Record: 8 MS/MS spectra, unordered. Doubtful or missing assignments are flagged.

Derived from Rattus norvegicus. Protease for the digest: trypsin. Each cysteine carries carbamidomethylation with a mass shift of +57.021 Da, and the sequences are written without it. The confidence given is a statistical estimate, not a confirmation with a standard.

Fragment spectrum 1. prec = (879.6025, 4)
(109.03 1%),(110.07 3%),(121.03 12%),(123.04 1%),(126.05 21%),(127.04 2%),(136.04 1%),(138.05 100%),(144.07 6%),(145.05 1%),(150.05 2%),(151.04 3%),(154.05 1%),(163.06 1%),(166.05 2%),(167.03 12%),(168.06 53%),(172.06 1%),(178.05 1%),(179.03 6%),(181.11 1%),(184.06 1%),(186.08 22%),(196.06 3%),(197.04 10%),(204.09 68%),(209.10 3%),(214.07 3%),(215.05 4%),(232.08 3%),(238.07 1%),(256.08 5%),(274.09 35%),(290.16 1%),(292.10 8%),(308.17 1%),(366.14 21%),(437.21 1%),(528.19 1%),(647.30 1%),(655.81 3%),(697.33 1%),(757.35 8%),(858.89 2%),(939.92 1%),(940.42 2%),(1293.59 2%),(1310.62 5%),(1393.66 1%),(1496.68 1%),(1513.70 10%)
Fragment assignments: b2 = 209.10 | b3 = 308.17 | b4 = 437.21 | b3-18 = 290.16 | a2 = 181.11 | HexNAc fragment = 138.05 | HexNAc fragment = 144.07 | HexNAc-2H2O = 168.06 | HexNAc-H2O = 186.08 | HexNAc = 204.09 | NeuAc-H2O = 274.09 | NeuAc = 292.10 | HexHexNAc = 366.14 | Hex2HexNAc = 528.19 | Y0(2+) = 655.81 | Y1(2+) = 757.35 | Y2(2+) = 858.89 | Y3(2+) = 939.92 | Y0 = 1310.62 | Y1 = 1513.70 | imm. H = 110.07 | Y3(2+)+i = 940.42
First choice: HAVEHFNN[Glycan:HexNAc4Hex5NeuAc2]NTK
Confidence: highly likely
Could also be: nothing close
Molecular formula: C140H219N25O79 | Monoisotopic mass: 3514.3888 Da | Bonds covered: 3 of 10

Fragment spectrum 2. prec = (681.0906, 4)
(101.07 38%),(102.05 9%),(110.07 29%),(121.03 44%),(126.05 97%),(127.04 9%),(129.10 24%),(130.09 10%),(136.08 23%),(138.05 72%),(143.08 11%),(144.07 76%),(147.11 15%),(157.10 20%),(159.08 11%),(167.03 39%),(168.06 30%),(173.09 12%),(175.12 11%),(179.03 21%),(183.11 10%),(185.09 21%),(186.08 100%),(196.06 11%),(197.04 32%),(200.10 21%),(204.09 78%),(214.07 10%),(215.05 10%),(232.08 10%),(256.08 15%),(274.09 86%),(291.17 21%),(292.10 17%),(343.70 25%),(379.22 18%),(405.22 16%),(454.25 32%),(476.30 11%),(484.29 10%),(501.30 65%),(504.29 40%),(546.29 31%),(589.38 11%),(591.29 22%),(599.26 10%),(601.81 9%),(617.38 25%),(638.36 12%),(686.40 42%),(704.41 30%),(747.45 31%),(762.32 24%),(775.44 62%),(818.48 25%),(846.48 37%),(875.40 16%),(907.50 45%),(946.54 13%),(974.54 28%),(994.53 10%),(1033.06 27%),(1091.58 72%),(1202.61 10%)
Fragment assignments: y1 = 147.11 | y3 = 291.17 | y5 = 501.30 | y6 = 638.36 | y9 = 907.50 | y9(2+) = 454.25 | y10 = 994.53 | y11 = 1091.58 | y11(2+) = 546.29 | b3 = 405.22 | b4 = 504.29 | b5 = 617.38 | b6 = 704.41 | b7 = 775.44 | b8 = 846.48 | b9 = 974.54 | y1-18 = 129.10 | y1-17 = 130.09 | y12-17 = 1202.61 | y12-17(2+) = 601.81 | b6-18 = 686.40 | b6-18(2+) = 343.70 | b7-18(2+) = 379.22 | a4 = 476.30 | a5 = 589.38 | a7 = 747.45 | a8 = 818.48 | a9 = 946.54 | HexNAc fragment = 138.05 | HexNAc fragment = 144.07 | HexNAc-2H2O = 168.06 | HexNAc-H2O = 186.08 | HexNAc = 204.09 | NeuAc-H2O = 274.09 | NeuAc = 292.10 | Y0(2+) = 1033.06 | AA internal = 143.08 | PS-28 internal = 157.10 | SA internal = 159.08 | TA internal = 173.09 | PS internal = 185.09 | AQ internal = 200.10 | PSPTAH internal = 591.29 | imm. Q = 101.07 | imm. H = 110.07
First choice: RTFVLSAAQPSPTAHPIGSK plus O-linked sugar of composition HexNAc1Hex1NeuAc1 (+656.228 Da), site not determined
Confidence: highly likely
Could also be: nothing close

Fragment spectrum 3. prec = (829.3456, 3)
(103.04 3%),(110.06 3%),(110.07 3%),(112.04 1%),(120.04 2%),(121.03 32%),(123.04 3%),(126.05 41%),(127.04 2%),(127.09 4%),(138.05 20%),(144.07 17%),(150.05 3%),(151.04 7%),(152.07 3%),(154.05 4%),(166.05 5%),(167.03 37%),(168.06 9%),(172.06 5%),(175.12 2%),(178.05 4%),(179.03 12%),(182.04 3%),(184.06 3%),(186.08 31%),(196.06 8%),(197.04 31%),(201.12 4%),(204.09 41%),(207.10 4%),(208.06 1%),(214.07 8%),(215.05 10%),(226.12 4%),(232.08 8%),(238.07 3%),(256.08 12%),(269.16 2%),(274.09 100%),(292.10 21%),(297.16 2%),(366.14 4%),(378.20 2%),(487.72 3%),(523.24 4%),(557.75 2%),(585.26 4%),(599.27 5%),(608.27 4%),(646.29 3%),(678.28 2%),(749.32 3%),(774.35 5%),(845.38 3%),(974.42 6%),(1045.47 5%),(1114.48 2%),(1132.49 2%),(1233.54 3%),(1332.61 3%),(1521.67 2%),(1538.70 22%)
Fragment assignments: y2 = 207.10 | b3 = 226.12 | b4 = 297.16 | b7 = 646.29 | b8 = 774.35 | b9 = 845.38 | b10 = 974.42 | b10(2+) = 487.72 | b11 = 1045.47 | b11(2+) = 523.24 | b12 = 1132.49 | b13 = 1233.54 | b14 = 1332.61 | b12-18 = 1114.48 | b12-18(2+) = 557.75 | b13-18(2+) = 608.27 | a4 = 269.16 | HexNAc fragment = 138.05 | HexNAc fragment = 144.07 | HexNAc-2H2O = 168.06 | HexNAc-H2O = 186.08 | HexNAc = 204.09 | NeuAc-H2O = 274.09 | NeuAc = 292.10 | HexHexNAc = 366.14 | Y0 = 1538.70 | TV internal = 201.12 | PDHQAE internal = 678.28 | imm. H = 110.07
First choice: AGPAPDHQAEASTVTS plus O-linked sugar of composition HexNAc1Hex1NeuAc2 (+947.323 Da), site not determined
Confidence: highly likely
Could also be: nothing close

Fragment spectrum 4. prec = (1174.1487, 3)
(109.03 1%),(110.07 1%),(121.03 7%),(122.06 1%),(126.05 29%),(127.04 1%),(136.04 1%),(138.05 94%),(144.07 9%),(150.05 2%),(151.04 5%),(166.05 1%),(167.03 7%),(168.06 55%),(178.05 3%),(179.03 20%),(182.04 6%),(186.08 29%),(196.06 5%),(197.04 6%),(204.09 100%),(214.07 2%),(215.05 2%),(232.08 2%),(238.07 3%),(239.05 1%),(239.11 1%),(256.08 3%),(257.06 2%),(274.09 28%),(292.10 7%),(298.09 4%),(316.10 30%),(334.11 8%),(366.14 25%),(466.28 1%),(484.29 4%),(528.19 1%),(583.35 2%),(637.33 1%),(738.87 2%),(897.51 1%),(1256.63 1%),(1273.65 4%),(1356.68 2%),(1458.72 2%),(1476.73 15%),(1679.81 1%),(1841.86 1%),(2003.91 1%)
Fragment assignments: y4 = 484.29 | y5 = 583.35 | y8 = 897.51 | y4-18 = 466.28 | HexNAc fragment = 138.05 | HexNAc fragment = 144.07 | HexNAc-2H2O = 168.06 | HexNAc-H2O = 186.08 | HexNAc = 204.09 | NeuAc-H2O = 274.09 | NeuAc = 292.10 | HexHexNAc = 366.14 | Hex2HexNAc = 528.19 | Y0(2+) = 637.33 | Y1(2+) = 738.87 | Y0 = 1273.65 | Y1 = 1476.73 | Y2 = 1679.81 | Y3 = 1841.86 | Y4 = 2003.91 | HT internal = 239.11 | imm. H = 110.07
First choice: FN[Glycan:HexNAc5Hex4NeuAc2]DTNVVHTVK via the M+1 peak
Confidence: highly likely
Could also be: nothing close
Molecular formula: C142H227N23O79 | Monoisotopic mass: 3518.4452 Da | Bonds covered: 3 of 10 | Taxon: Rattus norvegicus

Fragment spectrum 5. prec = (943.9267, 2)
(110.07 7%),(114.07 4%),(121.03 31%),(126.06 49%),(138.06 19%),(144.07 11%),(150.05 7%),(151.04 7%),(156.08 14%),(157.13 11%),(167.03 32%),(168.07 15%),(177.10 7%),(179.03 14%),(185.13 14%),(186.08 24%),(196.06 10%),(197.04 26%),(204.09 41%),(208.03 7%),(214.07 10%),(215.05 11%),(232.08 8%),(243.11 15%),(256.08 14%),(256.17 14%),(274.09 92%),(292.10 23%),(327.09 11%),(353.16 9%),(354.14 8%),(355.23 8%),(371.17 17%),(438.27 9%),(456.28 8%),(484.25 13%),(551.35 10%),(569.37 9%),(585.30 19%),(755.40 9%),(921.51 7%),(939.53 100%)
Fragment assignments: y1 = 156.08 | y2 = 243.11 | y3 = 371.17 | y4 = 484.25 | y5 = 585.30 | y7 = 755.40 | b2 = 185.13 | b3 = 256.17 | b4 = 355.23 | b5 = 456.28 | b6 = 569.37 | y3-18 = 353.16 | y3-17 = 354.14 | b5-18 = 438.27 | b6-18 = 551.35 | a2 = 157.13 | HexNAc fragment = 138.06 | HexNAc fragment = 144.07 | HexNAc-2H2O = 168.07 | HexNAc-H2O = 186.08 | HexNAc = 204.09 | NeuAc-H2O = 274.09 | NeuAc = 292.10 | Y0 = 939.53 | imm. H = 110.07
First choice: AIAVTLQSH + O-linked sugar of composition HexNAc1Hex1NeuAc2 (+947.323 Da) (site open)
Confidence: highly likely
Could also be: nothing close

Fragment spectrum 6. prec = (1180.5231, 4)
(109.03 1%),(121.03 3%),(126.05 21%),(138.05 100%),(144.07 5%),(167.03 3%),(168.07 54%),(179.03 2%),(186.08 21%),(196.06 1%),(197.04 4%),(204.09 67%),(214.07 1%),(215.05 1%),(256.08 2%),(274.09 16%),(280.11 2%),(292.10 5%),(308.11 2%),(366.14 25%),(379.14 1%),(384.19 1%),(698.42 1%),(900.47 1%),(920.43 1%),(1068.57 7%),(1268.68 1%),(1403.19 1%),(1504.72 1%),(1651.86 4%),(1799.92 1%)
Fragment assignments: y6 = 698.42 | y8 = 900.47 | y10 = 1068.57 | y12 = 1268.68 | y16 = 1651.86 | b2 = 308.11 | b3 = 379.14 | b8 = 920.43 | a2 = 280.11 | HexNAc fragment = 138.05 | HexNAc fragment = 144.07 | HexNAc-2H2O = 168.07 | HexNAc-H2O = 186.08 | HexNAc = 204.09 | NeuAc-H2O = 274.09 | NeuAc = 292.10 | HexHexNAc = 366.14 | Y0(2+) = 1403.19 | Y1(2+) = 1504.72 | PSAQ internal = 384.19
First choice: CFANTVN[Glycan:HexNAc4Hex5NeuAc1]LSFPSAQSLPASDTHLTVK
Confidence: highly likely
Could also be: nothing close
Molecular formula: C196H312N38O93S | Monoisotopic mass: 4718.0574 Da | Bonds covered: 8 of 25

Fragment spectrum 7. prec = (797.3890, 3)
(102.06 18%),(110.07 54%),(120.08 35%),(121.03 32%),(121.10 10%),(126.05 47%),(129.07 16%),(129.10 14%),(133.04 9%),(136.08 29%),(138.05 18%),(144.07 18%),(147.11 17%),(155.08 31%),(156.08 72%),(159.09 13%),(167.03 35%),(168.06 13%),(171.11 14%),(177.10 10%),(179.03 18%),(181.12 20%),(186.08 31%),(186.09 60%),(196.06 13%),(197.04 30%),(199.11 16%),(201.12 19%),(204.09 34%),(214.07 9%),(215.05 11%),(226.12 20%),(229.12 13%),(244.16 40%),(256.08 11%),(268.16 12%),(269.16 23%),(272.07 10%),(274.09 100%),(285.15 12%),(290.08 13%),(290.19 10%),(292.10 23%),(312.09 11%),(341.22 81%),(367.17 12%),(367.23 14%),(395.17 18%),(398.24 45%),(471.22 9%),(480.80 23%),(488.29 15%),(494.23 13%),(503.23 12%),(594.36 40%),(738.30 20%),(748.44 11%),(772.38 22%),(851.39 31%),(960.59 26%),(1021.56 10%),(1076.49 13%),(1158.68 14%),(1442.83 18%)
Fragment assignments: y1 = 147.11 | y2 = 244.16 | y4 = 398.24 | y6 = 594.36 | y10 = 960.59 | y10(2+) = 480.80 | y12 = 1158.68 | b2 = 186.09 | b3 = 285.15 | y1-18 = 129.10 | HexNAc fragment = 138.05 | HexNAc fragment = 144.07 | HexNAc-2H2O = 168.06 | HexNAc-H2O = 186.08 | HexNAc = 204.09 | NeuAc-H2O = 274.09 | NeuAc = 292.10 | Y0 = 1442.83 | PGL internal = 268.16 | PGLV internal = 367.23
First choice: ANVPT[Glycan:O-HexNAc1Hex1NeuAc2]PGLVPVPGPK
Confidence: highly likely
Could also be: nothing close
Molecular formula: C103H168N20O44 | Monoisotopic mass: 2389.1523 Da | Bonds covered: 7 of 14

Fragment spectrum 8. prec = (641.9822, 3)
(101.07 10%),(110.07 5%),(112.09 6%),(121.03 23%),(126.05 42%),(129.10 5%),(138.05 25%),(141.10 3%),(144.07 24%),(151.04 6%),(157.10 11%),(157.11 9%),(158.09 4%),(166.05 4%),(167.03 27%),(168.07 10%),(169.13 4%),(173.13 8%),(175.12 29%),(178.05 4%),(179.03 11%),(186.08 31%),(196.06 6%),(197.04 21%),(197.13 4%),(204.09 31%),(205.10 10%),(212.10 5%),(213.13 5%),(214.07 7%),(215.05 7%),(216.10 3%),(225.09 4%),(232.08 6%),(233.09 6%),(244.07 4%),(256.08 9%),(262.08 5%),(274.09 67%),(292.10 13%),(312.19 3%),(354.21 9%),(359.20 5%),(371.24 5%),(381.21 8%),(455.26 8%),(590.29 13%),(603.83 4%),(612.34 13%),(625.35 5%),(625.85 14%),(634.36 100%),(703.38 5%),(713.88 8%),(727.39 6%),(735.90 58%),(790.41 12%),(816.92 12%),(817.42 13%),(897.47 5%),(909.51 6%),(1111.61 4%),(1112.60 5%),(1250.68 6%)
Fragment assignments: none
First choice: unknown